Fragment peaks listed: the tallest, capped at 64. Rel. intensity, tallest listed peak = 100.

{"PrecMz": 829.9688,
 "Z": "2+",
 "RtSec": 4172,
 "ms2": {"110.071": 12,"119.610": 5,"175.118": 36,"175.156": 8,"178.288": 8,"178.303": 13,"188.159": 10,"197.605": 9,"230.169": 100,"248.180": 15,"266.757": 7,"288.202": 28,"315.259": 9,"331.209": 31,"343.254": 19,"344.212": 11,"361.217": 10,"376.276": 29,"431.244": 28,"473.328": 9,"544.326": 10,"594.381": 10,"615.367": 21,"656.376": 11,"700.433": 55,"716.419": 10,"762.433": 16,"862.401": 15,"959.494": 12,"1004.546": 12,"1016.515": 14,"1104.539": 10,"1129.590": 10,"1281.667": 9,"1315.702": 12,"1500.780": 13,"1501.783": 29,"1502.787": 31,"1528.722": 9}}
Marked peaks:
| m/z | ion |
|---|---|
| 175.118 | y1 |
| 230.169 | cleaved tag |
| 288.202 | y2 |
| 344.212 | b1 |
| 431.244 | b2 |
| 544.326 | b3 |
| 615.367 | b4 |
| 700.433 | y6 |
| 716.419 | b5 |
| 959.494 | b8 |
| 1016.515 | b9 |
| 1129.590 | b10 |
| 1315.702 | y13 |
Sequence: [TMT6plex]-NSLATAGDGLIELR
Estimated confidence: confident, 99%
Also possible: n/a
Elemental formula: C68[13C]4H124N19[15N]O24
Intensity explained: 49%
Backbone bonds with an ion: 10 of 13
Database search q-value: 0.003
Neutral mass: 1657.923 Da
Specificity: one end was not made by the enzyme
Residues the ladder does not order: A6-D8, I11-E12

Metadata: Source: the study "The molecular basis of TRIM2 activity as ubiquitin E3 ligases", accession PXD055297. The study covers Homo sapiens and Mus musculus. Sample details: method: TMT isobaric labelling, high pH reversed-phase fractionation, nanoLC-MS/MS DDA; fraction: fraction 10. Digestion protease: trypsin. MS/MS fragmentation: HCD.